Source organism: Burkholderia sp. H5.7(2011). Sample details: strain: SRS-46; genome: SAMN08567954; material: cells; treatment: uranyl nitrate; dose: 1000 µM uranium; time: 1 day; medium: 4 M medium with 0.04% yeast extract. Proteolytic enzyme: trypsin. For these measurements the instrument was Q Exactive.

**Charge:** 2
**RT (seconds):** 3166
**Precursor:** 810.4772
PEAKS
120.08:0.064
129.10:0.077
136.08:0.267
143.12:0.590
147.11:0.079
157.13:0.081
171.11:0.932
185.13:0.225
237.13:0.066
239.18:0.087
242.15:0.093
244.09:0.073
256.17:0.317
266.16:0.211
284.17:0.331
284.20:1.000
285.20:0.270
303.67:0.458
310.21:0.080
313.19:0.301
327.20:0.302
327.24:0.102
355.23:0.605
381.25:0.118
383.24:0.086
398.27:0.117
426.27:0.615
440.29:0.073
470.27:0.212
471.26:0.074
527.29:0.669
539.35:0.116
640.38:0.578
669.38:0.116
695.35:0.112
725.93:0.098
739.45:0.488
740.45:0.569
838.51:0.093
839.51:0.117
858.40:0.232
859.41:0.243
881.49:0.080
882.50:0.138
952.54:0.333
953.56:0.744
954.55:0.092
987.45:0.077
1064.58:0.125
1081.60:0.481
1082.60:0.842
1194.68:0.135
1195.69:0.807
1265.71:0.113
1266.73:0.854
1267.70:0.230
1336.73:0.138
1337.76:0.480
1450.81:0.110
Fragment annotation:
* 284.20 = b3
* 171.11 = b2
* 527.29 = y5
* 426.27 = b5
* 355.23 = b4
* 143.12 = a2
* 640.38 = y6
* 739.45 = y7
* 1081.60 = y10
* 952.54 = y9
* 284.17 = y2
* 256.17 = int. LAA
* 313.19 = int. NVV
* 185.13 = int. LA
* 470.27 = y4
* 266.16 = y2-18
* 1336.73 = y13
* 1194.68 = y11
* 1064.58 = y10-17
* 398.27 = a5
* 539.35 = b6
* 1265.71 = y12
* 327.24 = a4
* 838.51 = y8
* 383.24 = y3
* 157.13 = int. LA-28
* 147.11 = y1
* 129.10 = y1-18
* 244.09 = int. EN
* 237.13 = int. VH
Sequence: AVLAALENVVLGSVHK
Reliability: confident
Precursor mass error: -0.5 ppm; Bonds covered: 14 of 15; Order not shown by the fragments: A1-V2